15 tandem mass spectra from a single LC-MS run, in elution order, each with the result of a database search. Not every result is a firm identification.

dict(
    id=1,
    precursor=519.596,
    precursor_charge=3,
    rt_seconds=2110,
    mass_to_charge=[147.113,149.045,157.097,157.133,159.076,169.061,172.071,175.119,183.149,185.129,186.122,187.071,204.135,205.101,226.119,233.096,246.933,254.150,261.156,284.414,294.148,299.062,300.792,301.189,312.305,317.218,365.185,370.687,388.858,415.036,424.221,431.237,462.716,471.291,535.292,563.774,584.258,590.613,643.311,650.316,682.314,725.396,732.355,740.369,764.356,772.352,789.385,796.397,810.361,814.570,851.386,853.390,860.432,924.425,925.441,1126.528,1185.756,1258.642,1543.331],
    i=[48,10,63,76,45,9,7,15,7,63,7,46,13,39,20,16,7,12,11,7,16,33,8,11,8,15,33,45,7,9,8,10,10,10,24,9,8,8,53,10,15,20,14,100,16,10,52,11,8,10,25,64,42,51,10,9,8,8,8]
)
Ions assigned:
* 147.113 = y1 +K
* 204.135 = y2 +G
* 317.218 = y3 +L
* 732.355 = y6 +QD(+57.02)D
* 860.432 = y7 +K
* 1126.528 = y9 +HE
* 563.774 = y9++
* 233.096 = b2 +TM
* 431.237 = b4 +VV
* 186.122 = y2-H2O
* 205.101 = a2
Best candidate: TMVVHEKQD(+57.02)DLGK (less likely); TMVVHEKQDD(+57.02)LGK (less likely); TMVVHEK(+57.02)QDDLGK (less likely)

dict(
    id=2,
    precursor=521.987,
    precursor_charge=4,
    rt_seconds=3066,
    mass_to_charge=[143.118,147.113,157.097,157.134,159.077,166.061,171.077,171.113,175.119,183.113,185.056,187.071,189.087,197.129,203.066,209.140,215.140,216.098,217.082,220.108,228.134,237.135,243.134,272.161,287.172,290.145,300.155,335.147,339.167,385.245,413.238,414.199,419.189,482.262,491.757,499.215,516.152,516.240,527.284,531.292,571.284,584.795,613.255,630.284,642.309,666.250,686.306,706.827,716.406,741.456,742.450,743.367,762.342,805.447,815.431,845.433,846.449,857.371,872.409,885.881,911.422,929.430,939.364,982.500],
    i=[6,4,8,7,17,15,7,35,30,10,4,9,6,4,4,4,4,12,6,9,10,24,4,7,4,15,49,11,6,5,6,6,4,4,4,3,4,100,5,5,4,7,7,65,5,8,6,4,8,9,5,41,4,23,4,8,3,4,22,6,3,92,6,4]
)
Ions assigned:
* 175.119 = y1 +R
* 531.292 = y4 +ENI
* 716.406 = y6 +GK
* 845.433 = y7 +E
* 982.500 = y8 +H
* 491.757 = y8++
* 584.795 = y9++ +W
* 642.309 = y10++ +N(+0.98)
* 706.827 = y11++ +E
* 885.881 = y14++ +DDQ
* 159.077 = b2 +SA
* 216.098 = b3 +G
* 762.342 = y12-NH3++
Best candidate: SAGVDDQEN(+0.98)WHEGKENIR (highly likely)
Elemental formula: C86H129N27O34
Species: Rattus norvegicus

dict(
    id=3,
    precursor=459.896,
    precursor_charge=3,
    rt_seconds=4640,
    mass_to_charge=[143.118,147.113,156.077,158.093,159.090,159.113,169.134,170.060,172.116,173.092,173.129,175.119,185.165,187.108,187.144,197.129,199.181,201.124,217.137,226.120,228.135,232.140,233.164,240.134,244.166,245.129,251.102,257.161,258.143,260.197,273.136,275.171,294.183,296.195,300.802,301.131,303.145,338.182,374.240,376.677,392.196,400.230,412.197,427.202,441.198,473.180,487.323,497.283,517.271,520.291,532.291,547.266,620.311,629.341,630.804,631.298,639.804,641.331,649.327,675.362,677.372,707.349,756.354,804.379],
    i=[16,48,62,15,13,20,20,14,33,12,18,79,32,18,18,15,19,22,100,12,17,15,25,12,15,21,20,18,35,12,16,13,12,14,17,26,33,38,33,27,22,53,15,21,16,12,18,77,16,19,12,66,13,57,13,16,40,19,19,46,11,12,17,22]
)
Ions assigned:
* 175.119 = y1 +R
* 400.230 = y3 +PQ
* 497.283 = y4 +P
* 639.804 = y11++
* 187.108 = b2 +VS
* 158.093 = y1-NH3
* 630.804 = y11-H2O++
* 159.113 = a2
Best candidate: VSVISVEEPPQR, carrying a calcium ion in place of two protons (+37.947 Da) at an undetermined site (less likely)

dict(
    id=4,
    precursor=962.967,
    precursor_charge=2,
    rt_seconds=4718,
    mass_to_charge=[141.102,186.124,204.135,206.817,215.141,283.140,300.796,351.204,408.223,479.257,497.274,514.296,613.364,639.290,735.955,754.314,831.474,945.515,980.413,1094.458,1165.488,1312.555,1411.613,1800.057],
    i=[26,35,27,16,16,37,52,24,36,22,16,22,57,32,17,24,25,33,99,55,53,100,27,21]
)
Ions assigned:
* 204.135 = y2 +GK
* 351.204 = y3 +F
* 408.223 = y4 +G
* 479.257 = y5 +A
* 639.290 = y6 +C(+57.02)
* 754.314 = y7 +D
* 980.413 = y9 +PE
* 1094.458 = y10 +N
* 1165.488 = y11 +A
* 1312.555 = y12 +F
* 1411.613 = y13 +V
* 215.141 = b2 +LT
* 514.296 = b4 +NK(+57.02)
* 613.364 = b5 +V
* 831.474 = b7 +FA
* 945.515 = b8 +N
* 186.124 = y2-H2O
* 497.274 = b4-NH3
* 283.140 = int ANP
Best candidate: LTNK(+57.02)VFANPEDC(+57.02)AGFGK (more likely than not); (+57.02)-LTNKVFANPEDC(+57.02)AGFGK (less likely)

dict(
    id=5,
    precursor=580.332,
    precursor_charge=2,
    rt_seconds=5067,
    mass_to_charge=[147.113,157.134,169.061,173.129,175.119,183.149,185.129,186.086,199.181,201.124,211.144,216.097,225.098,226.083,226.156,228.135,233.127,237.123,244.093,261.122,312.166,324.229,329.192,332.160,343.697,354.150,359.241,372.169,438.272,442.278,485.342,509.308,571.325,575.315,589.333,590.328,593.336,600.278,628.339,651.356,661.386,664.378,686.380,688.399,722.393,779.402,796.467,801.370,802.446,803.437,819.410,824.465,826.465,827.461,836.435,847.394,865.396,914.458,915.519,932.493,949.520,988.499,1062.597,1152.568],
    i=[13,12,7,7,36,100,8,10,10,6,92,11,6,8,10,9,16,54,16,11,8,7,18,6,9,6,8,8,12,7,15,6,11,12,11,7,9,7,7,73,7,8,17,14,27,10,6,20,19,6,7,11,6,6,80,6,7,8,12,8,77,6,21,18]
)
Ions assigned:
* 175.119 = y1 +R
* 651.356 = y5
* 722.393 = y6 +A
* 836.435 = y7 +N
* 949.520 = y8 +I
* 1062.597 = y9 +L
* 211.144 = b2 +PL
* 324.229 = b3 +I
* 438.272 = b4 +N
* 509.308 = b5 +A
* 819.410 = y7-NH3
* 932.493 = y8-NH3
* 589.333 = b6-NH3
* 183.149 = a2
* 571.325 = parent-H2O++
* 186.086 = int NA
* 228.135 = int IN
Best candidate: PLINAPHLER (almost certain)
Elemental formula: C52H86N16O14
Species: Rattus norvegicus

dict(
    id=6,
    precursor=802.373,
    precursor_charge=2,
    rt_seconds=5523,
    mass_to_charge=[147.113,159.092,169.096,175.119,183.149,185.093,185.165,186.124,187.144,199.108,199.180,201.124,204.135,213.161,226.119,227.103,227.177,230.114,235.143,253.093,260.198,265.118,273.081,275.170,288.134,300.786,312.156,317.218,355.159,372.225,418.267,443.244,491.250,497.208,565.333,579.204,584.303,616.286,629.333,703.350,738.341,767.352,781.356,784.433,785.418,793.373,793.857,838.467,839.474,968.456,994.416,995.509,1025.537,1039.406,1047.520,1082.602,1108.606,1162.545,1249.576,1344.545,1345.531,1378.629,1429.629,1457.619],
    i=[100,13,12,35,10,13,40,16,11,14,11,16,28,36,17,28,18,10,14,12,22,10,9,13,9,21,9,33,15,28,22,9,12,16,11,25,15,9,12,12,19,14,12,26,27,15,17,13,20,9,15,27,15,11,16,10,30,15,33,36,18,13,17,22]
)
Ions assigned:
* 147.113 = y1 +K
* 260.198 = y2 +I
* 317.218 = y3 +G
* 418.267 = y4 +T
* 565.333 = y5 +F
* 1025.537 = y9
* 1162.545 = y10 +D(+21.98)
* 1249.576 = y11 +S
* 1378.629 = y12 +E
* 738.341 = y13++ +P
* 226.119 = b3 +AGP
* 355.159 = b4 +E
* 579.204 = b6 +SD(+21.98)
* 1039.406 = b10
* 1344.545 = b13 +FTG
* 1457.619 = b14 +I
* 616.286 = y11-H2O++
* 1429.629 = a14
* 793.373 = parent-H2O++
* 793.857 = parent-NH3++
Best candidate: AGPESDGQFQFTGIK with a sodium ion in place of a proton (+21.982 Da); the site is not settled (highly likely)

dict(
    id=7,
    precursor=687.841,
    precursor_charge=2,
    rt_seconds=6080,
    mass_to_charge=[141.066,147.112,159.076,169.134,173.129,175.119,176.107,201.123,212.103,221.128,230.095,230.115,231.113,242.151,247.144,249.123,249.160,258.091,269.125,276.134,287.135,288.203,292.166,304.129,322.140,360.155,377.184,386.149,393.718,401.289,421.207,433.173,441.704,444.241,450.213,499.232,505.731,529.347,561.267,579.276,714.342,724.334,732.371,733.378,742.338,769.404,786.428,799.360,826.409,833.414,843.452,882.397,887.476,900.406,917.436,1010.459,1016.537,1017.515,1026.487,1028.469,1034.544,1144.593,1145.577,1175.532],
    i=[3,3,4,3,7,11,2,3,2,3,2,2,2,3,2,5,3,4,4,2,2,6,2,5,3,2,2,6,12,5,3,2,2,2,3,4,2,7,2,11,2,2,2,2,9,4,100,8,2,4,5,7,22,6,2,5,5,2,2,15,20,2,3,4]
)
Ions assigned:
* 147.112 = y1 +K
* 732.371 = y5
* 833.414 = y6 +T
* 917.436 = b9
* 292.166 = y2-H2O
* 900.406 = b9-NH3
* 159.076 = a2
* 733.378 = y5 13C
Best candidate: EGTGPVTFQFYK picked at isotope +1 (about even)

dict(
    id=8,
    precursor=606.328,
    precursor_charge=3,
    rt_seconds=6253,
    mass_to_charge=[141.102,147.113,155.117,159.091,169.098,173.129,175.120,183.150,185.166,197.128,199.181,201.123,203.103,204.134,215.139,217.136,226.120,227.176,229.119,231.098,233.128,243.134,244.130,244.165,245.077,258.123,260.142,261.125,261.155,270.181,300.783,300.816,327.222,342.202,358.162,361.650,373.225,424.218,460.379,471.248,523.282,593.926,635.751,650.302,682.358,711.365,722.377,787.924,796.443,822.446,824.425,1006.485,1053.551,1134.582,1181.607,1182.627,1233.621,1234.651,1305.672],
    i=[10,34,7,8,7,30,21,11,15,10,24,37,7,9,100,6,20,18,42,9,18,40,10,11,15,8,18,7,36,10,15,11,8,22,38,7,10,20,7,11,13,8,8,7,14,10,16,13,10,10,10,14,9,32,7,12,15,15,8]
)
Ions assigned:
* 147.113 = y1 +K
* 261.155 = y2 +N
* 424.218 = y3 +Y
* 523.282 = y4 +V
* 1006.485 = y9
* 1134.582 = y10 +K
* 787.924 = y14++
* 243.134 = b2 +LE
* 358.162 = b3 +D
* 471.248 = b4 +L
* 244.130 = y2-NH3
* 215.139 = a2
* 342.202 = int DLI
Best candidate: LEDLIVKD(-18.01)GLTDVYNK (less likely); LEDLIVKDGLTD(-18.01)VYNK (less likely); LEDLIVKDGLT(-18.01)DVYNK (less likely)
Species: Rattus norvegicus

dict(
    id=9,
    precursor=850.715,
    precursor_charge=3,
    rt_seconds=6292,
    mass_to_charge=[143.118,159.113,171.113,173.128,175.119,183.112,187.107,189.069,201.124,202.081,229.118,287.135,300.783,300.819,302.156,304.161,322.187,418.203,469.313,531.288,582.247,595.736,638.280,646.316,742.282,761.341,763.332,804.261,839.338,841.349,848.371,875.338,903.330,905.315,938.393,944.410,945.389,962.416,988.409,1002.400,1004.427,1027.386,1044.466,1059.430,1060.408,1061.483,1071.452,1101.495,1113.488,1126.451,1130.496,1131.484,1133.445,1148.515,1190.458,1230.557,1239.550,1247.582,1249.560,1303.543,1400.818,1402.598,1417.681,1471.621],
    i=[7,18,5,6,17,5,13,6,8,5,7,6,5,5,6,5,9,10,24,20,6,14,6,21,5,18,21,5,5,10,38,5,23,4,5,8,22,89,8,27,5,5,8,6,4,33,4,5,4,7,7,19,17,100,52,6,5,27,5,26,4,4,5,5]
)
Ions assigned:
* 175.119 = y1 +R
* 304.161 = y2 +E
* 418.203 = y3 +N
* 531.288 = y4 +L
* 646.316 = y5 +D
* 761.341 = y6 +D
* 848.371 = y7 +S
* 962.416 = y8 +N
* 1061.483 = y9 +V
* 1148.515 = y10 +S
* 1247.582 = y11 +V
* 1417.681 = y13 +GL
* 804.261 = b7
* 903.330 = b8 +V
* 1002.400 = b9 +V
* 1133.445 = b10 +M
* 1190.458 = b11 +G
* 595.736 = b11++
* 1303.543 = b12 +L
* 1402.598 = b13 +V
* 287.135 = y2-NH3
* 944.410 = y8-H2O
* 945.389 = y8-NH3
* 1044.466 = y9-NH3
* 1130.496 = y10-H2O
* 1131.484 = y10-NH3
* 1230.557 = y11-NH3
* 938.393 = b9-CH4SO
* 1239.550 = b12-CH4SO
* 1471.621 = b14-H2O
* 875.338 = a8
* 143.118 = int GL-CO
* 159.113 = int VS-CO
* 171.113 = int GL
* 187.107 = int VS
* 189.069 = int MG
* 201.124 = int DL-CO
* 202.081 = int NS
* 229.118 = int DL
Best candidate: YM(+15.99)N(-17.03)GHSDVVMGLVSVNSDDLNER (more likely than not)

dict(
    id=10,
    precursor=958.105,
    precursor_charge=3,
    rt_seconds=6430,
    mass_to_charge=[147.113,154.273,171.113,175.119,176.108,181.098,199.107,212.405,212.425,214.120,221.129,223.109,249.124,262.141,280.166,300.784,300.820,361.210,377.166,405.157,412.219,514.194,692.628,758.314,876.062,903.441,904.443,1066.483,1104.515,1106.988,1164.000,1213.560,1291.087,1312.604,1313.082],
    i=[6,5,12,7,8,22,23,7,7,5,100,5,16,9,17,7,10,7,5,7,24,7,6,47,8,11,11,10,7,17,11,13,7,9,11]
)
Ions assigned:
* 147.113 = y1 +K
* 262.141 = y2 +D
* 361.210 = y3 +V
* 904.443 = y8
* 1104.515 = y10 +AE
* 1106.988 = y20++
* 1164.000 = y21++ +N
* 1213.560 = y22++ +V
* 1312.604 = y24++ +PT
* 249.124 = b2 +TF
* 221.129 = a2
* 171.113 = int VA
* 181.098 = int PT-H2O
* 199.107 = int PT
* 214.120 = int VN
* 412.219 = int PTVN
Best candidate: TFPTVNPSTGEVIC(+57.02)QVAEGNKEDVDK with a calcium ion in place of two protons (+37.947 Da); the site is not settled (about even)

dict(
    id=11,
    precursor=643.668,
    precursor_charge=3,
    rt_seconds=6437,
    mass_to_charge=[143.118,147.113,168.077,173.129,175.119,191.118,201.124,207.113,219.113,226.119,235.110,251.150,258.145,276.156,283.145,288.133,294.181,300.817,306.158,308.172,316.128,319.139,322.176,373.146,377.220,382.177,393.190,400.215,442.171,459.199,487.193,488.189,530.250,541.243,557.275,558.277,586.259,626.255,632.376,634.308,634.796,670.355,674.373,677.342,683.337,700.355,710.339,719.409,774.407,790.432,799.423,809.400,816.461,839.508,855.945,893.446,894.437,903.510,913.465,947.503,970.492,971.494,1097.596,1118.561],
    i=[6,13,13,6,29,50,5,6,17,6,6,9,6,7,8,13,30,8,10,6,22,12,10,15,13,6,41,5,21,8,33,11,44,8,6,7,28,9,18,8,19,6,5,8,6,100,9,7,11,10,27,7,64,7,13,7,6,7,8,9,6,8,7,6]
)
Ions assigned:
* 147.113 = y1 +K
* 276.156 = y2 +E
* 677.342 = y6
* 790.432 = y7 +I
* 903.510 = y8 +I
* 1097.596 = y9 +H(+57.02)
* 674.373 = y11++ +LH
* 774.407 = y13++ +AE
* 855.945 = y14++ +Y
* 219.113 = b2 +AF
* 382.177 = b3 +Y
* 258.145 = y2-H2O
* 191.118 = a2
Best candidate: AFYAELHH(+57.02)IISSNLEK (more likely than not)

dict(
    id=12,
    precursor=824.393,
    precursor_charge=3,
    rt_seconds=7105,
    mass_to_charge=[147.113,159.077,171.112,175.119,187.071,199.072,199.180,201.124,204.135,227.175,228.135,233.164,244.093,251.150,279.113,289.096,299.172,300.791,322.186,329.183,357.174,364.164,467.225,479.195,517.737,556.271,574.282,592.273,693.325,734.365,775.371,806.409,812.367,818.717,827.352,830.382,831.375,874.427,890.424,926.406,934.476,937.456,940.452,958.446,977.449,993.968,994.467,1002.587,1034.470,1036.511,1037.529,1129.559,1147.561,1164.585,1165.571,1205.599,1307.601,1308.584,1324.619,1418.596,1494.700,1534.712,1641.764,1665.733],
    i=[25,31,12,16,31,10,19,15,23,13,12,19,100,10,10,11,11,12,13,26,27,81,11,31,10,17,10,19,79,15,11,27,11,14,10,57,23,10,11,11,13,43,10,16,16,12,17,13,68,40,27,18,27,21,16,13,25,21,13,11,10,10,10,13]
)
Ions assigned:
* 147.113 = y1 +K
* 204.135 = y2 +G
* 364.164 = y3 +C(+57.02)
* 479.195 = y4 +D
* 592.273 = y5 +L
* 830.382 = y7 +HT
* 977.449 = y8 +F
* 1034.470 = y9 +G
* 517.737 = y9++
* 1147.561 = y10 +L
* 574.282 = y10++
* 1307.601 = y11 +C(+57.02)
* 1534.712 = y13 +VQ
* 1665.733 = y14 +M
* 958.446 = y16++ +HL
* 993.968 = y17++ +A
* 187.071 = b2 +DA
* 244.093 = b3 +G
* 357.174 = b4 +L
* 556.271 = b6 +QA
* 693.325 = b7 +H
* 806.409 = b8 +L
* 937.456 = b9 +M
* 1036.511 = b10 +V
* 1164.585 = b11 +Q
* 1324.619 = b12 +C(+57.02)
* 1494.700 = b14 +LG
* 1641.764 = b15 +F
* 940.452 = b17++ +HT
* 812.367 = y7-H2O
* 1129.559 = y10-H2O
* 1418.596 = y12-NH3
* 467.225 = b5-H2O
* 159.077 = a2
* 329.183 = a4
* 818.717 = parent-NH3+++
* 171.112 = int GL
* 228.135 = int VQ
* 251.150 = int HL
* 289.096 = int QC(+57.02)
* 299.172 = int GLQ
* 322.186 = int AHL
* 994.467 = y17++ 13C
Best candidate: DAGLQAHLMVQC(+57.02)LGFHTLDC(+57.02)GK (more likely than not)

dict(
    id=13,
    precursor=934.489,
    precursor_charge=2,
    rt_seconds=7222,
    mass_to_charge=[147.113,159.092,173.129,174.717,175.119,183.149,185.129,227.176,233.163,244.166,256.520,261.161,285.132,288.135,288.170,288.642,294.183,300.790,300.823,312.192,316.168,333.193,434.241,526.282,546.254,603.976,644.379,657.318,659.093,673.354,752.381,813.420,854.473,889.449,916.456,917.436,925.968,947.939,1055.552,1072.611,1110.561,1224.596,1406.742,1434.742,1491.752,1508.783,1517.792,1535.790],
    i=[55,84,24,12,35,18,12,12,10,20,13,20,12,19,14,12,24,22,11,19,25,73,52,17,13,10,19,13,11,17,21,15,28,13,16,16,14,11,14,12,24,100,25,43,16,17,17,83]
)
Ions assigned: no assignments
Best candidate: unassigned

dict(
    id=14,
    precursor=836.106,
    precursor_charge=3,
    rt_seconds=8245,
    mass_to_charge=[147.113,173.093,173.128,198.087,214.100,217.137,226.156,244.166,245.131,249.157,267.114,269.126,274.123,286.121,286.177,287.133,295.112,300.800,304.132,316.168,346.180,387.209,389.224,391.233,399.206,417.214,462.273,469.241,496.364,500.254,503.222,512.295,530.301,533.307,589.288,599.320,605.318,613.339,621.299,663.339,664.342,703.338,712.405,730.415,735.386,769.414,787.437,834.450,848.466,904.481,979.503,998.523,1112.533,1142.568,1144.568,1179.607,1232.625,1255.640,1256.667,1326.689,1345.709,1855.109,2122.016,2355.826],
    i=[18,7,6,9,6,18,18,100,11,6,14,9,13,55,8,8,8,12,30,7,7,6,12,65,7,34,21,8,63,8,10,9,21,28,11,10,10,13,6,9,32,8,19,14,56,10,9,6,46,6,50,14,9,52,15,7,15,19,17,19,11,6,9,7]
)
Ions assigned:
* 147.113 = y1 +K
* 244.166 = y2 +P
* 391.233 = y3 +F
* 462.273 = y4 +A
* 533.307 = y5 +A
* 664.342 = y6 +M
* 735.386 = y7 +A
* 848.466 = y8 +L
* 979.503 = y9 +M
* 1142.568 = y10 +Y
* 1255.640 = y11 +I
* 1326.689 = y12 +A
* 173.093 = b2 +AT
* 304.132 = b3 +M
* 417.214 = b4 +L
* 530.301 = b5 +L
* 730.415 = b7 +TV
* 787.437 = b8 +G
* 1179.607 = b12
* 226.156 = y2-H2O
* 286.121 = b3-H2O
* 399.206 = b4-H2O
* 512.295 = b5-H2O
* 613.339 = b6-H2O
* 712.405 = b7-H2O
* 769.414 = b8-H2O
* 998.523 = b11-H2O
* 1232.625 = b13-H2O
* 1345.709 = b14-H2O
* 217.137 = int ML-CO
* 245.131 = int ML
* 267.114 = int YM-CO
* 274.123 = int AMA
* 287.133 = int GGTA
* 295.112 = int YM
* 316.168 = int MLA
* 346.180 = int TML
Best candidate: ATMLLTVGGTAYAIYMLAMAAFPK picked at isotope +1 (almost certain)
Elemental formula: C116H185N25O30S3

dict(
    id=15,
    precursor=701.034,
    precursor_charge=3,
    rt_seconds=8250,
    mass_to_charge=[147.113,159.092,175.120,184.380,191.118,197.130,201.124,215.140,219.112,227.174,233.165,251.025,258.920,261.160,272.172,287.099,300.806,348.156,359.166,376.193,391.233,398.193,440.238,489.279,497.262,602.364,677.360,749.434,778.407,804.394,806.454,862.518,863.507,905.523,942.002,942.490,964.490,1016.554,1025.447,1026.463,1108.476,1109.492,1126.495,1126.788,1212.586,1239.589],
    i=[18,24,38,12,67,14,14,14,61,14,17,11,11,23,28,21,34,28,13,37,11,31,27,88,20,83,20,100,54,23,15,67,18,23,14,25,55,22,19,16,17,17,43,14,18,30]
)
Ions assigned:
* 175.120 = y1 +R
* 376.193 = y3 +SN
* 489.279 = y4 +L
* 602.364 = y5 +L
* 749.434 = y6 +F
* 862.518 = y7 +L
* 942.002 = y16++
* 219.112 = b2 +FA
* 348.156 = b3 +E
* 1025.447 = b9
* 1126.495 = b10 +T
* 1239.589 = b11 +I
* 359.166 = y3-NH3
* 1109.492 = b10-NH3
* 191.118 = a2
* 197.130 = int TI-H2O
* 201.124 = int LS
* 215.140 = int TI
* 227.174 = int IL
* 233.165 = int LF-CO
* 261.160 = int LF
Best candidate: FAEVENVVDTILFLLSNR, carrying a sodium ion in place of a proton (+21.982 Da) at an undetermined site (highly likely)
Species: Rattus norvegicus

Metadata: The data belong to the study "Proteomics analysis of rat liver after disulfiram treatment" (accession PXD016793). The specimen is from Rattus norvegicus. The study asks how long-term dietary disulfiram changes the liver proteome in relation to its anti-obesity effects. Male Sprague-Dawley rats were fed standard diet alone or supplemented with a low or high dose of disulfiram for 12 weeks (8 per group). Livers were analysed by label-free proteomics. Recorded for this sample: strain: Sprague-Dawley; material: liver; treatment: none (standard diet alone); dose: 0 mg/kg body weight; medium: standard diet; time: 12 weeks. The digestion used trypsin. Instrument: Q Exactive; fragmentation: HCD.